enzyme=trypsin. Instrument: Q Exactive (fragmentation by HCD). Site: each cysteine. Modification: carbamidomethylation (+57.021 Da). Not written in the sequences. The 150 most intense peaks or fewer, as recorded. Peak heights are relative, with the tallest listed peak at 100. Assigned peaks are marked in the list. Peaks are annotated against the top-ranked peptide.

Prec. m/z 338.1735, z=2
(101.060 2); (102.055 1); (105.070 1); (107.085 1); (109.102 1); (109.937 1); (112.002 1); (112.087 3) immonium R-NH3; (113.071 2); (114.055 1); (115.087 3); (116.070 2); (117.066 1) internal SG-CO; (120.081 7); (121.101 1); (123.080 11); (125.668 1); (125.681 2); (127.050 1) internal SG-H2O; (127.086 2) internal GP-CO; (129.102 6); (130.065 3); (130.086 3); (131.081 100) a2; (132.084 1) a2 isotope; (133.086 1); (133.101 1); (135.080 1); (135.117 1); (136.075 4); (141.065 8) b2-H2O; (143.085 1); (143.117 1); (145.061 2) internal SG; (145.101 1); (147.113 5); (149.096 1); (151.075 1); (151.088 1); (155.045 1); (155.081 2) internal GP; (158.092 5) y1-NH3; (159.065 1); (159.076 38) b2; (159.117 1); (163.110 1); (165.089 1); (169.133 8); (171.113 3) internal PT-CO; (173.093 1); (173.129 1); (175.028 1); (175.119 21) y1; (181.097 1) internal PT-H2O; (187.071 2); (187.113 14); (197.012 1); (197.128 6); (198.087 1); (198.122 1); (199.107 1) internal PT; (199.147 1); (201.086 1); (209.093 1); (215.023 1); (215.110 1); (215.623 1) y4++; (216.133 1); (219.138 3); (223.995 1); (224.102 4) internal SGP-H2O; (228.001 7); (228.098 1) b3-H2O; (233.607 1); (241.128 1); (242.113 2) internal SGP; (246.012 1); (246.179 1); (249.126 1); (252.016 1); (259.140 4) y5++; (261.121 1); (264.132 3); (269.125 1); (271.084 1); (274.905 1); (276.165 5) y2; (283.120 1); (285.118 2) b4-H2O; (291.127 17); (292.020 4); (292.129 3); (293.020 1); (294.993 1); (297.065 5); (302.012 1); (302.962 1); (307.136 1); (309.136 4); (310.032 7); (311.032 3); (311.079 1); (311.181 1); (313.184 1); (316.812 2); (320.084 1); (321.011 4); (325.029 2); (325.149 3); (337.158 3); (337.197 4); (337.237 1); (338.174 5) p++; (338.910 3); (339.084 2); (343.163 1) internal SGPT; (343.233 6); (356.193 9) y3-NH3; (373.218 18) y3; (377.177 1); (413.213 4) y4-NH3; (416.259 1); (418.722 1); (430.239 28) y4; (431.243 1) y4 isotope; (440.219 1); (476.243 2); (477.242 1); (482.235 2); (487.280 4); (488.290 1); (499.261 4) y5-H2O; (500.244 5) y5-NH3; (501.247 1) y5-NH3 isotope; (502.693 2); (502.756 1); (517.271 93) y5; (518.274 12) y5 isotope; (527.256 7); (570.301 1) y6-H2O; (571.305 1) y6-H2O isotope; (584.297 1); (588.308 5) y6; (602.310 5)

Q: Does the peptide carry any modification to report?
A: No, nothing to report.

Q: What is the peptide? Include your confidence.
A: {"SASGPTR": 0.99}

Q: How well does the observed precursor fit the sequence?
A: With a calculated m/z of 338.1747, the error comes to -3.4 ppm.

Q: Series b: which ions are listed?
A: b2.

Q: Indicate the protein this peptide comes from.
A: BPI fold-containing family B member 1 (BPIFB1, Q8TDL5, Homo sapiens), residues 146 to 152.